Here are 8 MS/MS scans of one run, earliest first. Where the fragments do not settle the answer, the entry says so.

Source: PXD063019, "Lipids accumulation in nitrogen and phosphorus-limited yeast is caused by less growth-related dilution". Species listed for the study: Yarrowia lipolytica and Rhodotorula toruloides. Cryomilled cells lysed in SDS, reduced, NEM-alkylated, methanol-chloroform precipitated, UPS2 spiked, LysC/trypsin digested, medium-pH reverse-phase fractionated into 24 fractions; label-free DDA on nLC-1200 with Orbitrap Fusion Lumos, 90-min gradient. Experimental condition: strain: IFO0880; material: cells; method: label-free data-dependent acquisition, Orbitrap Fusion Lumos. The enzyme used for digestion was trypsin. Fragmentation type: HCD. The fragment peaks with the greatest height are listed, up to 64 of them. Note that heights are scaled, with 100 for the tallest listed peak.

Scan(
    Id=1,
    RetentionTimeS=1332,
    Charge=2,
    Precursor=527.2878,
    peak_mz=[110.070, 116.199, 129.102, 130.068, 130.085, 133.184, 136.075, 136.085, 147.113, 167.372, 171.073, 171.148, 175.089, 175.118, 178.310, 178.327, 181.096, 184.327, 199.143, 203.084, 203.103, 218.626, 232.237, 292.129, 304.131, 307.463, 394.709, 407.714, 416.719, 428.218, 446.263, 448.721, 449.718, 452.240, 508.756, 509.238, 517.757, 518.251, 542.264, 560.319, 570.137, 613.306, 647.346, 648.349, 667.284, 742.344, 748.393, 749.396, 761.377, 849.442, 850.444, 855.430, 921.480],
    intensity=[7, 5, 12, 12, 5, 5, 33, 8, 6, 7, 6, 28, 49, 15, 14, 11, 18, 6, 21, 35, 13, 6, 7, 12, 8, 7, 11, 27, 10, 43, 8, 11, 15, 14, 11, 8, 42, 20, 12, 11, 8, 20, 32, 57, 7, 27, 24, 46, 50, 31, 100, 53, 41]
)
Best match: VVLEATHER
Chance of being right: 0.85
PTMs: none; Theoretical neutral mass: 1052.5615 Da; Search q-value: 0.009
Fragment matches: 110.070 (imm H), 171.148 (a2), 175.118 (y1), 199.143 (b2), 428.218 (y7^2), 542.264 (y4), 613.306 (y5), 742.344 (y6), 855.430 (y7)

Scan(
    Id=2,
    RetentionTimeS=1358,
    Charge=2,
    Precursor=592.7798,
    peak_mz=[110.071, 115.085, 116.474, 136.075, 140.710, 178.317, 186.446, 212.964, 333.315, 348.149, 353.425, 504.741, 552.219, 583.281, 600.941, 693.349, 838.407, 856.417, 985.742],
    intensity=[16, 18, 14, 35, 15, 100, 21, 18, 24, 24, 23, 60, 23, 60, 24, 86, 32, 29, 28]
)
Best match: unknown

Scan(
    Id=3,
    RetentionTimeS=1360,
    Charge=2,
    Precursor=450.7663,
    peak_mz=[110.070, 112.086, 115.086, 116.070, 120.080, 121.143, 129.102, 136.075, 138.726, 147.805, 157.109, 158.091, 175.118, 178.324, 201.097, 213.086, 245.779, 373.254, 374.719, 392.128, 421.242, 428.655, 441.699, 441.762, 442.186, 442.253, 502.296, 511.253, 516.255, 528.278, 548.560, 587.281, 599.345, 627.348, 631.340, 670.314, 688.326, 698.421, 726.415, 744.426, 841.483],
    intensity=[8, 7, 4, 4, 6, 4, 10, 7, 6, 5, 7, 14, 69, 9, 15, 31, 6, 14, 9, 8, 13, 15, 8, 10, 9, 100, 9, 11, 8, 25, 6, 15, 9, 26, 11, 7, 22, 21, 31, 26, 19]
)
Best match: RLEEVVR
Chance of being right: 0.95
PTMs: none; Theoretical neutral mass: 899.5189 Da; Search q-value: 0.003
Fragment matches: 112.086 (imm R-NH3), 157.109 (y1-H2O), 158.091 (y1-NH3), 175.118 (y1), 373.254 (y3), 441.762 (prec-H2O^2), 442.253 (prec-NH3^2), 502.296 (y4), 511.253 (b4-NH3), 528.278 (b4), 627.348 (b5), 631.340 (y5), 698.421 (a6), 726.415 (b6), 744.426 (y6)

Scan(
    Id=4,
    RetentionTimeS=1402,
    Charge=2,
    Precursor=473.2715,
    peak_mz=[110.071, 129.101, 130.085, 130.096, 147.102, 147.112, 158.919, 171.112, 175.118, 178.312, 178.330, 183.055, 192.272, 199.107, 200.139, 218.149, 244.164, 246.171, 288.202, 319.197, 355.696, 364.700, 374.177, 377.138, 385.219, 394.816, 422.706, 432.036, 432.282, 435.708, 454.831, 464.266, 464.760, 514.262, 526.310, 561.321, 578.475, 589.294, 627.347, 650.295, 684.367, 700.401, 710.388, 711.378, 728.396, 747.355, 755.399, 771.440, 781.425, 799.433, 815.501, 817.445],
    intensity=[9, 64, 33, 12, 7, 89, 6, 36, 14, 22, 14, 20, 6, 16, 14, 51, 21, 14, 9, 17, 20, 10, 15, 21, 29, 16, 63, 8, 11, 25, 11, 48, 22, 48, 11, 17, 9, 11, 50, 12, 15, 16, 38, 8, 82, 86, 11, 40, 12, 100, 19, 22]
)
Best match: RIDELTAK
Chance of being right: 0.85
PTMs: none; Theoretical neutral mass: 944.5291 Da; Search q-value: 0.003
Fragment matches: 129.101 (y1-H2O), 130.085 (y1-NH3), 147.112 (y1), 200.139 (y2-H2O), 218.149 (y2), 319.197 (y3), 355.696 (b6-H2O^2), 364.700 (b6^2), 385.219 (b3), 432.282 (y4), 464.266 (prec-H2O^2), 464.760 (prec-NH3^2), 514.262 (b4), 561.321 (y5), 627.347 (b5), 700.401 (a6), 710.388 (b6-H2O), 711.378 (b6-NH3), 728.396 (b6), 771.440 (a7), 781.425 (b7-H2O), 799.433 (b7)

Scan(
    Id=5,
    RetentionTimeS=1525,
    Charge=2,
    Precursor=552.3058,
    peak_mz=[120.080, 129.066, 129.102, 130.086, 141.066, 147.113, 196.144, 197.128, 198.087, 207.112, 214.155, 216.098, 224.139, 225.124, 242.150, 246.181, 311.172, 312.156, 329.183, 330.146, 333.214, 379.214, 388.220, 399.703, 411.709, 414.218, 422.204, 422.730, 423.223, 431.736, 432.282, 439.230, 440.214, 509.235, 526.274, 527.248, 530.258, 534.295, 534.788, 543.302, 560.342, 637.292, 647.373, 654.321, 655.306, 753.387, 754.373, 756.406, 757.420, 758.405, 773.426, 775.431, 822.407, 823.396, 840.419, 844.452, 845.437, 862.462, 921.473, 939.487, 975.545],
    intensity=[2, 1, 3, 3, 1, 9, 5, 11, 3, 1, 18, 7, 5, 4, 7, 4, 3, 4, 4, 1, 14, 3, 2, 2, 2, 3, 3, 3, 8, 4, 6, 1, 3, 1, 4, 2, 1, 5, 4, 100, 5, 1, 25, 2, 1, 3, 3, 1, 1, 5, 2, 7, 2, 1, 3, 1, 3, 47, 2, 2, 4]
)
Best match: QLSQSQVSVK
Chance of being right: 0.99
PTMs: none; Theoretical neutral mass: 1102.5982 Da; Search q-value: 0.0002
Fragment matches: 129.102 (y1-H2O), 130.086 (y1-NH3), 147.113 (y1), 198.087 (int(SQ-H2O)), 214.155 (a2), 216.098 (int(SQ)), 224.139 (b2-H2O), 225.124 (b2-NH3), 242.150 (b2), 246.181 (y2), 311.172 (b3-H2O), 312.156 (b3-NH3), 329.183 (b3), 333.214 (y3), 379.214 (y7-H2O^2), 388.220 (y7^2), 422.730 (y8-H2O^2), 423.223 (y8-NH3^2), 431.736 (y8^2), 432.282 (y4), 439.230 (b4-H2O), 440.214 (b4-NH3), 527.248 (b5-NH3), 543.302 (prec-H2O^2), 560.342 (y5), 647.373 (y6), 654.321 (b6-H2O), 655.306 (b6-NH3), 753.387 (b7-H2O), 754.373 (b7-NH3), 757.420 (y7-H2O), 758.405 (y7-NH3), 775.431 (y7), 840.419 (b8-H2O), 844.452 (y8-H2O), 845.437 (y8-NH3), 862.462 (y8), 939.487 (b9-H2O), 975.545 (y9)

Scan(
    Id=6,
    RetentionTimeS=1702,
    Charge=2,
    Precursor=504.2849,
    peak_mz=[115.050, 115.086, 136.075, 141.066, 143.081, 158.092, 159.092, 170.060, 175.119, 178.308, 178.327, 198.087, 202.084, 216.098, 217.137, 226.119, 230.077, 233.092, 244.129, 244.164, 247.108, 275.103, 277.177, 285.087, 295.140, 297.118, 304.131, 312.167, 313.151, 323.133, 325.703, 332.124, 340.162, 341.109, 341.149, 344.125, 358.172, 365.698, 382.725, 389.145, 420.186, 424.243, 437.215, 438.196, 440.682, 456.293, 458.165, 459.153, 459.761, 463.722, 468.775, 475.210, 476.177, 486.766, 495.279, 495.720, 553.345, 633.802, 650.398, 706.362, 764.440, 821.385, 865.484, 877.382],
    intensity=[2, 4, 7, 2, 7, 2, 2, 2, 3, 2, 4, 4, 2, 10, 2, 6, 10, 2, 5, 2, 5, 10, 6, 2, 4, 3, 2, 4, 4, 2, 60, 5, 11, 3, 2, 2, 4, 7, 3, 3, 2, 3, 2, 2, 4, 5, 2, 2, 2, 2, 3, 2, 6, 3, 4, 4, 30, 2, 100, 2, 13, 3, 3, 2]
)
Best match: AATNPPPLAR
Chance of being right: 0.98
PTMs: none; Theoretical neutral mass: 1006.5560 Da; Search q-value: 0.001
Fragment matches: 115.086 (a2), 143.081 (b2), 158.092 (y1-NH3), 175.119 (y1), 198.087 (int(TN-H2O)), 216.098 (int(TN)), 226.119 (b3-H2O), 244.129 (b3), 277.177 (y5^2), 295.140 (int(TNP-H2O)), 313.151 (int(TNP)), 325.703 (y6^2), 340.162 (b4-H2O), 341.149 (b4-NH3), 358.172 (b4), 382.725 (y7^2), 424.243 (y8-H2O^2), 437.215 (b5-H2O), 438.196 (b5-NH3), 456.293 (y4), 459.761 (y9-H2O^2), 495.279 (prec-H2O^2), 553.345 (y5), 650.398 (y6), 764.440 (y7), 865.484 (y8)

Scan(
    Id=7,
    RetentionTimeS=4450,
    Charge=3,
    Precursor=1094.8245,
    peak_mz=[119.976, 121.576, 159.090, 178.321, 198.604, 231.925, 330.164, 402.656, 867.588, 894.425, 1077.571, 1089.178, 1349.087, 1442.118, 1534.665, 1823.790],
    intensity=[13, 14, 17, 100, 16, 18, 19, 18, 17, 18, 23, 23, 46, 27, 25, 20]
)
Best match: LTDAWSDEQIHYAGDSWDDGGAANLYGNLK
Chance of being right: 0.60
Fragment matches: 159.090 (imm W), 330.164 (b3), 1077.571 (y11), 1534.665 (y28^2), 1823.790 (y18)

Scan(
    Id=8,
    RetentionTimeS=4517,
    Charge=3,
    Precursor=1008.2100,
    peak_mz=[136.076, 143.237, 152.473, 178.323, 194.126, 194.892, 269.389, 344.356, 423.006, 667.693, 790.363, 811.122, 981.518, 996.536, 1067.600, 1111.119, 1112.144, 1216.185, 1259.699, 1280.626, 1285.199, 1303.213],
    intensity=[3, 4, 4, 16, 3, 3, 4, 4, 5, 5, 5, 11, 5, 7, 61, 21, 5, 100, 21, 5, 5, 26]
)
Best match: TSTGASSPLSPATTLSPSLAAIAAPSGTPVRR
Chance of being right: 0.60
Fragment matches: 1067.600 (y22^2), 1111.119 (y23^2), 1216.185 (y25^2), 1259.699 (y26^2), 1303.213 (y27^2)